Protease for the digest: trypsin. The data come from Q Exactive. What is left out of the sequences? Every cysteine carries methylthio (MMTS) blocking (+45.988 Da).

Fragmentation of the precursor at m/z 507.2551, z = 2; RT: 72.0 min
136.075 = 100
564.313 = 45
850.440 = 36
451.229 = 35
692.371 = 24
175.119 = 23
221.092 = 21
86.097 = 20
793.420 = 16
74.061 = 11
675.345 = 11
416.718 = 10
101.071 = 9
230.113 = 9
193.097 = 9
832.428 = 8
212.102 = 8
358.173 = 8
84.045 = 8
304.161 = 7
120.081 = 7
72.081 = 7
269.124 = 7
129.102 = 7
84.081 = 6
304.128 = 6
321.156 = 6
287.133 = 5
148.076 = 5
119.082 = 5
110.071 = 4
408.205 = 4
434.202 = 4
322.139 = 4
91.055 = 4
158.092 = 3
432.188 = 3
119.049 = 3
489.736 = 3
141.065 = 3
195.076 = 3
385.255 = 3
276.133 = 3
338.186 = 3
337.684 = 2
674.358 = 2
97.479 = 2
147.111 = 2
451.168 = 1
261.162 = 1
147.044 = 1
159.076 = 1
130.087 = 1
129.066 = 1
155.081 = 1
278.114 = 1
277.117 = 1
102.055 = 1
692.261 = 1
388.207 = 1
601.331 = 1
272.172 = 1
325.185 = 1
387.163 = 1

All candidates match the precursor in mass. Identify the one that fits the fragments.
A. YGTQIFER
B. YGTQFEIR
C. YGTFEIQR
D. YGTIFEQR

A: YGTQIFER.

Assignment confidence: very strong, 99%
Assignments:
mz,ion
175.12,y1
304.16,y2
451.23,y3
564.31,y4
692.37,y5
793.42,y6
850.44,y7
221.09,b2
322.14,b3
158.09,y1-NH3
287.13,y2-NH3
434.20,y3-NH3
674.36,y5-H2O
675.35,y5-NH3
337.68,y5-H2O++
388.21,y6-H2O++
832.43,y7-H2O
416.72,y7-H2O++
304.13,b3-H2O
432.19,b4-H2O
193.10,a2
141.07,GT-H2O internal
159.08,GT internal
212.10,TQ-H2O internal
230.11,TQ internal
277.12,FE internal
74.06,immonium T
84.05,immonium E-H2O
86.10,immonium L/I
101.07,immonium Q
102.06,immonium E
120.08,immonium F
136.08,immonium Y